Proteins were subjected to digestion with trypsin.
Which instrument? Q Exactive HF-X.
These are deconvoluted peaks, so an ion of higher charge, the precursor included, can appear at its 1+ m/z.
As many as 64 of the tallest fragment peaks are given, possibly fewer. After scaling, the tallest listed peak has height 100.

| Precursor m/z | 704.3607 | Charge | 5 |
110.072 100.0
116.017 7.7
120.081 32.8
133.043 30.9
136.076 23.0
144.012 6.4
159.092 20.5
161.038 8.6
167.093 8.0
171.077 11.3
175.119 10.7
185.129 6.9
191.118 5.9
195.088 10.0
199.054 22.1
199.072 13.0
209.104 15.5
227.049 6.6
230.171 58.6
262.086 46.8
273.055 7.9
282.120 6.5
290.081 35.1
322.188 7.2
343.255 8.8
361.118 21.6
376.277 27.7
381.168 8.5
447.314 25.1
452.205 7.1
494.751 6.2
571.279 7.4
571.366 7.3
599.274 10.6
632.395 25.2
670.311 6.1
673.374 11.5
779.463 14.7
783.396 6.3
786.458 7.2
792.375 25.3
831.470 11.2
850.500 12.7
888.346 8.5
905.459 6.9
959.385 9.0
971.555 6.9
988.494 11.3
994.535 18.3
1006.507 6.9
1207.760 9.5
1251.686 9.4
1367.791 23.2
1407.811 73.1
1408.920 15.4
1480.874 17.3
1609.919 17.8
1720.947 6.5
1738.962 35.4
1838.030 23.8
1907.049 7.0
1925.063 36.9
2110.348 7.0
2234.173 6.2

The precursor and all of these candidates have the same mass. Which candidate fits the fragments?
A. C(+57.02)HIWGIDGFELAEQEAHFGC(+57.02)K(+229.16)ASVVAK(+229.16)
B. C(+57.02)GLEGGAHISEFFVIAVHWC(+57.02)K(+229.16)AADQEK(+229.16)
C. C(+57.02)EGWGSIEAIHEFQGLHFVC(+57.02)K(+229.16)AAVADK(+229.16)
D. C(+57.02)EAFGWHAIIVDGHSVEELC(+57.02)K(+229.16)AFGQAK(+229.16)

Option D. Series b and y, matched ions: 3 for A, 1 for B, 2 for C and 17 for D.

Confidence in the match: very high
Peaks accounted for: immonium H (110.07) | immonium F (120.08) | a1 (133.04) | immonium W (159.09) | int(GH-CO) (167.09) | int(AI) (185.13) | int(GH) (195.09) | int(HA) (209.10) | tag ion (230.17) | a2 (262.09) | int(GHS) (282.12) | b2 (290.08) | int(HAI) (322.19) | b3 (361.12) | y1 (376.28) | int(GWH) (381.17) | y2 (447.31) | int(GWHA) (452.21) | y4 (632.40) | y5 (779.46) | y6 (850.50) | b7 (888.35) | b8 (959.39) | y7 (1207.76) | y8 (1367.79) | y9 (1480.87) | y10 (1609.92) | y11-H2O (1720.95) | y11 (1738.96) | y12 (1838.03) | y13-H2O (1907.05) | y13 (1925.06) | y16 (2234.17)